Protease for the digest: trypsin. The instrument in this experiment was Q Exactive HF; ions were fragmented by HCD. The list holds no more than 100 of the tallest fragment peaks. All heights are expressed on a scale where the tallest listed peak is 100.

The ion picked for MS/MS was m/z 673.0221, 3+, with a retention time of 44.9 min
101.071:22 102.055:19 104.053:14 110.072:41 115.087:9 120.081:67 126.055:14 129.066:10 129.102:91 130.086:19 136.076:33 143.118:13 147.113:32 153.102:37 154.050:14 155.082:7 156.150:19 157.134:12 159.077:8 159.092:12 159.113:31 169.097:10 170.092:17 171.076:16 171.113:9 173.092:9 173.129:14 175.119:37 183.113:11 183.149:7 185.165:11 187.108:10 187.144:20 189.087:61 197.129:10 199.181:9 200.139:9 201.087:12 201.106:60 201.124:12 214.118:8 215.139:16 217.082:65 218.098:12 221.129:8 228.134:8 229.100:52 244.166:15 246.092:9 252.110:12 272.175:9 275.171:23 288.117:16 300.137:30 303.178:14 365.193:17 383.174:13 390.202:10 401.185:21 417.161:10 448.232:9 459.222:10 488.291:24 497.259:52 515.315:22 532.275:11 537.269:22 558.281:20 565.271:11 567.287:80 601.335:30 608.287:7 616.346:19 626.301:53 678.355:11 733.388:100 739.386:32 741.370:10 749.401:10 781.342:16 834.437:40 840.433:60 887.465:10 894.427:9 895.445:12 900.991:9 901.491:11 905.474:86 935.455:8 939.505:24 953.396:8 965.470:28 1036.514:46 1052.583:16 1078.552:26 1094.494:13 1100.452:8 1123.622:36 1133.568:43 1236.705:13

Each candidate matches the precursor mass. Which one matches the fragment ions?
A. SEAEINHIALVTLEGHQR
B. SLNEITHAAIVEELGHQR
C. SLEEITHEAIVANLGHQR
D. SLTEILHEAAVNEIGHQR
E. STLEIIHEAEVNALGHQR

SEAEINHIALVTLEGHQR, labeled A. Compare the matched b and y ions: 18 for A, 5 for B, 4 for C, 5 for D and 4 for E.

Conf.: 99%
Explained peaks:
imm(Q)	101.071
imm(E)	102.055
imm(H)	110.072
y1	175.119
a2	189.087
b2	217.082
b3	288.117
y2	303.178
internal INH	365.193
b4	417.161
y4	497.259
y5-H2O	608.287
y5	626.301
y6	739.386
b7	781.342
y7	840.433
b8	894.427
y16++	900.991
y16++ iso1	901.491
y8	939.505
b9	965.470
y9	1052.583
b10	1078.552
y10	1123.622
y11	1236.705